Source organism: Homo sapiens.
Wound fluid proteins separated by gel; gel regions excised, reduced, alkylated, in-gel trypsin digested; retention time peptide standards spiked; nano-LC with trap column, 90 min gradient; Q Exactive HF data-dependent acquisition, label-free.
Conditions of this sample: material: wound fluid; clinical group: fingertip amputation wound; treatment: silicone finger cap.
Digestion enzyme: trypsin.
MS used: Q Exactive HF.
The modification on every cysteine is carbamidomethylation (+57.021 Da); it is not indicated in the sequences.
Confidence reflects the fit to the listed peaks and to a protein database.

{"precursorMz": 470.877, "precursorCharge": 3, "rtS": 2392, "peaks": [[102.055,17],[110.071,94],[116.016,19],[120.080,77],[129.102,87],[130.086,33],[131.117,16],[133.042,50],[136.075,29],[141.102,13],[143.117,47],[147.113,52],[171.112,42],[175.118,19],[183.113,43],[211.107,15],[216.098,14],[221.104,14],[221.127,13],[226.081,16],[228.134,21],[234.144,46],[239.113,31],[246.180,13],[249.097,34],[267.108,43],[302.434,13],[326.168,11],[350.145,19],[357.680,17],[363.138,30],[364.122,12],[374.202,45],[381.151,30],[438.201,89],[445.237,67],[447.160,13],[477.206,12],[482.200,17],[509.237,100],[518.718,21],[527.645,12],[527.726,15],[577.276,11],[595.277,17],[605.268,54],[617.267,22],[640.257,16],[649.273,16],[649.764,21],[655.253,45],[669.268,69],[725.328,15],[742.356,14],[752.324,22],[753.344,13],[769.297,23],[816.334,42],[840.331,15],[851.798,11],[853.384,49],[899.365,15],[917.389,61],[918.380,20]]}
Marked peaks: 147.113 is y1 +K, 234.144 is y2 +S, 438.201 is y4 +GM[Oxidation], 509.237 is y5 +A, 669.268 is y6 +C, 816.334 is y7 +F, 917.389 is y8 +T, 527.726 is y9^2+ +H, 649.273 is y11^2+ +NE, 228.134 is b2 +LN, 595.277 is b5 +EHT, 742.356 is b6 +F, 129.102 is y1-18, 130.086 is y1-17, 374.202 is y4-64, 445.237 is y5-64, 605.268 is y6-64, 853.384 is y8-64, 899.365 is y8-18, 518.718 is y9-18^2+, 617.267 is y11-64^2+, 640.257 is y11-18^2+, 211.107 is b2-17, 477.206 is b4-17, 577.276 is b5-18, 725.328 is b6-17, 221.104 is int(HT-18), 239.113 is int(HT), 249.097 is int(EH-18), 267.108 is int(EH), 363.138 is int(NEH-18), 381.151 is int(NEH), 482.200 is int(NEHT), 102.055 is immonium E, 110.071 is immonium H, 120.080 is immonium F, 133.042 is immonium C(cam)
Suggested sequence: LNEHTFCAGM[Oxidation]SK, probability 0.99
Molecular formula: C58H91N17O20S2
Theoretical neutral mass: 1409.6068 Da
Matched intensity: 72%
Backbone bonds with an ion: 10 of 11
Species: Homo sapiens
Neutral mass: 1409.609 Da
Order taken from the database: G9-M10